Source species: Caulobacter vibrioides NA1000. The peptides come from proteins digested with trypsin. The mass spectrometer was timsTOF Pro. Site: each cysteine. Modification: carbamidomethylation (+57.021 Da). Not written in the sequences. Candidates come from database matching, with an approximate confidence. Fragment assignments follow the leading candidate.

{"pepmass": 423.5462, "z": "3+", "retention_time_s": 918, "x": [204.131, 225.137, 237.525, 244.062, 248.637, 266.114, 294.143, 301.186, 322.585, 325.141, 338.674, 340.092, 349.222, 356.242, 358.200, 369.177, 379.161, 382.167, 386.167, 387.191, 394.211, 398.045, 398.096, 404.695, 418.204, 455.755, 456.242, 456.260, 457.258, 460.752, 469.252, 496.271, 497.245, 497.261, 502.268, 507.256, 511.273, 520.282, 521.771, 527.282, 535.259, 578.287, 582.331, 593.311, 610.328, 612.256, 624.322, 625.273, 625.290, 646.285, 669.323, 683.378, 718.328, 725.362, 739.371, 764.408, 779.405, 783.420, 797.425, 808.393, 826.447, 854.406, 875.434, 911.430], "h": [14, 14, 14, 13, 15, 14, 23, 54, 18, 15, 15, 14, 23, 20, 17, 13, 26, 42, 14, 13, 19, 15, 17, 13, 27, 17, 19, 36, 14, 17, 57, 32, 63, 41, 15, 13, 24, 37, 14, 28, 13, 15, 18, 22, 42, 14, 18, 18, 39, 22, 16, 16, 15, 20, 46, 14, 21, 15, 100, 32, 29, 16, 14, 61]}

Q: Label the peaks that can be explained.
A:
797.425,y7
497.245,internal NRPE
301.186,y3
520.282,y9++
527.282,y5
511.273,y9-H2O++
779.405,y7-H2O
455.755,y8++
683.378,y6
204.131,y2

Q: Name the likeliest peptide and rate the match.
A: GGDELNRPEPGK (confidence 0.99)